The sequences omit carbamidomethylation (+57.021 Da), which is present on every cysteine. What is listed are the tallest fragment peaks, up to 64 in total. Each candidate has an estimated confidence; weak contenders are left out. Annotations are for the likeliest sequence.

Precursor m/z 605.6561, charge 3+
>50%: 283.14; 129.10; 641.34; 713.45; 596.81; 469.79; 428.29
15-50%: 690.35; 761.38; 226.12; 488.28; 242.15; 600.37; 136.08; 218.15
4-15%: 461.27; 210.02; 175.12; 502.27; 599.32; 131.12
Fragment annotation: 218.15 [y2] | 428.29 [y4] | 600.37 [y6] | 713.45 [y7] | 469.79 [y9++] | 242.15 [b2] | 129.10 [y1-H2O] | 461.27 [y9-NH3++]
Proposed sequence: LQASMTMNPQLTAPIAK (very likely, 90%)
PTMs: none
Elemental formula: C78H135N21O24S2
Monoisotopic mass: 1813.9430 Da
Precursor mass error: +1.9 ppm
Matched intensity: 42%
Cleavages seen: 6 of 16
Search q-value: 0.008
Source protein: serine-type D-Ala-D-Ala carboxypeptidase (dacA, Q88DM2)
Protein's organism: Pseudomonas putida
Order taken from the database: L1-Q2, A3-N8, P9-Q10, T12-A13, P14-I15, A16-K17

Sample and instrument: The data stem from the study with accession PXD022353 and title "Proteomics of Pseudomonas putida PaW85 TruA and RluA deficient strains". The sample under study is from Pseudomonas putida KT2440. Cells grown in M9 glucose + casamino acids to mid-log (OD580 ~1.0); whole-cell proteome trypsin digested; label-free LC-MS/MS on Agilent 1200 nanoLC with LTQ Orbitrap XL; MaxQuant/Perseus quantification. Recorded for this sample: strain: PaW85 (KT2440 isogenic); material: whole cells; genotype: rluA deletion; medium: M9 glucose + casamino acids; time: mid-log phase. The sample was digested using trypsin. Analysis was carried out on LTQ Orbitrap XL.